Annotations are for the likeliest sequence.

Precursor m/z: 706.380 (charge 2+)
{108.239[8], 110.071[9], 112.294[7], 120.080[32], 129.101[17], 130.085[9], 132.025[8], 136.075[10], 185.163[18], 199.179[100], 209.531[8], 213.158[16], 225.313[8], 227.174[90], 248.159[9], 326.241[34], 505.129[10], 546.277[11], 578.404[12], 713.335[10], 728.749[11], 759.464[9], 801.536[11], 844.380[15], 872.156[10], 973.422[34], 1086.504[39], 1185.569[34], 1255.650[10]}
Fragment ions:
mz,ion
120.08,imm. F
129.10,y(1)-H2O
130.09,y(1)-NH3
185.16,LV-CO internal
199.18,a(2)
213.16,LV internal
227.17,b(2)
248.16,y(2)
326.24,b(3)
713.34,y(7)
844.38,y(8)
973.42,y(9)
1086.50,y(10)
1185.57,y(11)
Proposed peptide: LLVIEMSSGSFTK
Confidence: 0.99
Share of listed intensity explained: 76% | Backbone bonds with an ion: 6 of 12 | Protein match: Uridine 5'-monophosphate synthase (bma-umps-1, A0A0J9Y162) | Location: 362-374 | Species: Brugia malayi | Neutral mass: 1410.745 Da | Termini: one end was not made by the enzyme

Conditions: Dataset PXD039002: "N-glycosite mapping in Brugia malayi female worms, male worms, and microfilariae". The material is from Brugia malayi. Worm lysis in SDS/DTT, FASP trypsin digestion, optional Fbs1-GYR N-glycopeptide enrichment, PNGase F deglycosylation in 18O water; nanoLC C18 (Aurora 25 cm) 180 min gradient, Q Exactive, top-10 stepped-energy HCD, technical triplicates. Protein digestion was performed with trypsin. Note that the data were acquired on Q Exactive with HCD fragmentation.